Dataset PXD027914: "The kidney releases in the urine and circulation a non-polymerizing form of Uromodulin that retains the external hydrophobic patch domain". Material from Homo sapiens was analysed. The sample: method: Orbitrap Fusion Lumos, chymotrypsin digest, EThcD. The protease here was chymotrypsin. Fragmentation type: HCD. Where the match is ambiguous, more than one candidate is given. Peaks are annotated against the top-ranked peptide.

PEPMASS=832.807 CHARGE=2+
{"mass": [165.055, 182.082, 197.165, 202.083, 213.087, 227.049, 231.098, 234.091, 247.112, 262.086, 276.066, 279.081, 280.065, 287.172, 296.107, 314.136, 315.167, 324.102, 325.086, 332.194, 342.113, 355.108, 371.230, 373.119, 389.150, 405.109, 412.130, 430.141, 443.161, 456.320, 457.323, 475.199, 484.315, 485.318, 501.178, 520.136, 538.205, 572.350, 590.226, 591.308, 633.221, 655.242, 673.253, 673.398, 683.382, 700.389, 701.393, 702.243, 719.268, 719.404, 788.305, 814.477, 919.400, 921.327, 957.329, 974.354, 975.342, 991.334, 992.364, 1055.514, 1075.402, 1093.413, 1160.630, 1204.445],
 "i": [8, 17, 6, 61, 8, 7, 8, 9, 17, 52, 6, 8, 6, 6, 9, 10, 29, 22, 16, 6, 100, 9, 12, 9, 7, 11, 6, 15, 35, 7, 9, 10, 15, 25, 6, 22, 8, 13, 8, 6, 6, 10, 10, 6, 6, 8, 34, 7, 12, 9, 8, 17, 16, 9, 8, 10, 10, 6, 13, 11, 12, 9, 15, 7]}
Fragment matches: y2 at 342.113, b2 at 202.083, TC(+57.02) internal at 262.086, y3 at 443.161, b3 at 315.167, y2-H2O at 324.102, C(+57.02)DED internal at 520.136, y1 at 182.082, b9 at 992.364, b6 at 719.268, C(+57.02)DE internal at 405.109, b9-H2O at 974.354, b9-NH3 at 975.342, y5 at 673.253, b4 at 475.199, y5-H2O at 655.242, b8 at 921.327, b10 at 1093.413, TC(+57.02)-CO internal at 234.091, TE internal at 231.098, TE-H2O internal at 213.087, b5 at 590.226, b6-NH3 at 702.243, b11-H2O at 1204.445, IC(+57.02)D internal at 389.150, C(+57.02)D internal at 276.066, a3 at 287.172
Best candidate: SNIC(+57.02)DEDSATETC(+57.02)Y - 99%
Chemical formula: C64H97N17O31S2 | Calculated mass: 1663.5978 Da | Share of listed intensity explained: 56% | Backbone bonds with an ion: 11 of 13 | Source protein: Immunoglobulin J chain (JCHAIN, P01591) | Location: 111-124 | Taxon: Homo sapiens | Specificity: one end was not made by the enzyme | Stretches of unproven order: S1-N2, D7-S8